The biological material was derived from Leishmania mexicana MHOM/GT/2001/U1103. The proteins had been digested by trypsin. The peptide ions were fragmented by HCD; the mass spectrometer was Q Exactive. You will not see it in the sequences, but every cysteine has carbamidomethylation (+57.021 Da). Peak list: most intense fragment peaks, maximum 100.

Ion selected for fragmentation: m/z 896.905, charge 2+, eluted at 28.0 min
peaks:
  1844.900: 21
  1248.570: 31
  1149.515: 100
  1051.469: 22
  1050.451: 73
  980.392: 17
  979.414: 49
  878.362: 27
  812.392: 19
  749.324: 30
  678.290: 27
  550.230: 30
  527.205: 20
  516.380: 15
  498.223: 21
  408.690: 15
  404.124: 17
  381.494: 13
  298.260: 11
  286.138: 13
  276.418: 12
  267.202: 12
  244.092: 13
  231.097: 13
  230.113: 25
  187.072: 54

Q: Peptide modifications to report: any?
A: None.

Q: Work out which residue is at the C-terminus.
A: Lysine, symbol K.

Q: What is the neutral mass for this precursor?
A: With 1.00728 as the proton mass, (m/z − 1.00728) × 2 = 1791.795 Da.

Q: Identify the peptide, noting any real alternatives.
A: TAGEGEVVATEAQCAGDK (prob. 0.99)

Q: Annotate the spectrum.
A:
ion	m/z
y5	550.230
y6 +Q	678.290
y7 +A	749.324
y8 +E	878.362
y9 +T	979.414
y10 +A	1050.451
y11 +V	1149.515
y12 +V	1248.570
b3 +TAG	230.113
b6-18	527.205
internal GE	187.072
internal TE	231.097
internal GEG	244.092
internal GEV	286.138
internal CAGD	404.124

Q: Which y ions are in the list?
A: y5, y6, y7, y8, y9, y10, y11 and y12.

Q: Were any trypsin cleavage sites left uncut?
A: There are none.

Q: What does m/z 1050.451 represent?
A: m/z 1050.451 is assigned as y10, that is, the last 10 residues (ATEAQCAGDK), charge 1+.

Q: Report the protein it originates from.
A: Uncharacterized protein (LMXM_29_1810, E9B0V3), residues 1350 to 1367.